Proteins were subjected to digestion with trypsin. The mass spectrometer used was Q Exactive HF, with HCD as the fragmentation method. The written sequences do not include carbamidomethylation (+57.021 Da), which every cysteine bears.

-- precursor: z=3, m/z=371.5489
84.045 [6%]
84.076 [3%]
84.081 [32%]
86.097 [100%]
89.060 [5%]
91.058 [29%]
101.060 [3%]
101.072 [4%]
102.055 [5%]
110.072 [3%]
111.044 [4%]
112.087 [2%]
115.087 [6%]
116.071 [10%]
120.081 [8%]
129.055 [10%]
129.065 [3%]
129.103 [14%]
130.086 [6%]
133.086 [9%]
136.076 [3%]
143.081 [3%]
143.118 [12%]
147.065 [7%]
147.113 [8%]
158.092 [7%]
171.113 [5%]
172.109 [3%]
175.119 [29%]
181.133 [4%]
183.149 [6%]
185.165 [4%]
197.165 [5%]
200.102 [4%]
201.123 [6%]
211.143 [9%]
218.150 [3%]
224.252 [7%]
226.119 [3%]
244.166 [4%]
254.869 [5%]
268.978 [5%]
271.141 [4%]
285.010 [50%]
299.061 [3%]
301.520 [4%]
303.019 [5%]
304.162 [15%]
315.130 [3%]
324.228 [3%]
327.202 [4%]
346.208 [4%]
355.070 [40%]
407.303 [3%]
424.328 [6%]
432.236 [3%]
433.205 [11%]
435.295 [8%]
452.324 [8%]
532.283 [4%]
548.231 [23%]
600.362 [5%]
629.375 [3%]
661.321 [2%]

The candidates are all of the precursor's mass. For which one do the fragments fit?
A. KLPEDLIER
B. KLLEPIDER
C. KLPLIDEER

The answer is C. Matched ions (b and y): 2 for A, 2 for B and 6 for C.

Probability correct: 99%
Assignments:
84.045 → imm E-H2O
84.081 → imm K-NH3
86.097 → imm L/I
102.055 → imm E
112.087 → imm R-NH3
158.092 → y1-NH3
175.119 → y1
218.150 → b4-NH3++
304.162 → y2
324.228 → internal-LPL
424.328 → a4
433.205 → y3
435.295 → b4-NH3
452.324 → b4
548.231 → y4
661.321 → y5